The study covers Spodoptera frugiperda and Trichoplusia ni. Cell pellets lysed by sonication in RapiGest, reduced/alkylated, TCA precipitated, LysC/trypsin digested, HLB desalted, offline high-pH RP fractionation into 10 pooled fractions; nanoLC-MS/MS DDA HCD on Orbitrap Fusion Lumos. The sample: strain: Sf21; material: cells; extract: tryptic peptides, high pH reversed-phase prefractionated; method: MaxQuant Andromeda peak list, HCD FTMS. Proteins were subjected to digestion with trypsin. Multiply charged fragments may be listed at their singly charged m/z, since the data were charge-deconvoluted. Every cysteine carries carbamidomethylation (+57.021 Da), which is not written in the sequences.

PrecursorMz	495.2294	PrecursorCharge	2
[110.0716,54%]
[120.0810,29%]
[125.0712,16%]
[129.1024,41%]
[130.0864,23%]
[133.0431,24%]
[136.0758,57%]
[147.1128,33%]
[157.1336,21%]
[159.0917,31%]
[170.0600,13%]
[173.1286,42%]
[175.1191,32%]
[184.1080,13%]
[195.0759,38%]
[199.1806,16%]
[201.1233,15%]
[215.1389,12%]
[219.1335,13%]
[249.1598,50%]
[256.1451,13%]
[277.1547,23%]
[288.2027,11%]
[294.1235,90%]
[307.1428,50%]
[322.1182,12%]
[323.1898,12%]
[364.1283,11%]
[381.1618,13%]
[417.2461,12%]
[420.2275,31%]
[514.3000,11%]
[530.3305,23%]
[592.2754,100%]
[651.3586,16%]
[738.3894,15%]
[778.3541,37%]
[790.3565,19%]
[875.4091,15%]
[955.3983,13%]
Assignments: y1 +K 147.1128, y2 +C 307.1428, y3 +L 420.2275, y5 +GD 592.2754, y6 +W 778.3541, y7 +P 875.4091, y1-H2O 129.1024, y1-NH3 130.0864, b2-NH3 195.0759, a2 184.1080, imm C(cam) 133.0431, imm W 159.0917
Proposed peptide: NPWGDLCK - 99%
Formula: C43H64N12O13S; Matched intensity: 39%; Cleavages seen: 6 of 7; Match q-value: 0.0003; Observed mass: 988.444 Da; Order taken from the database: G4-D5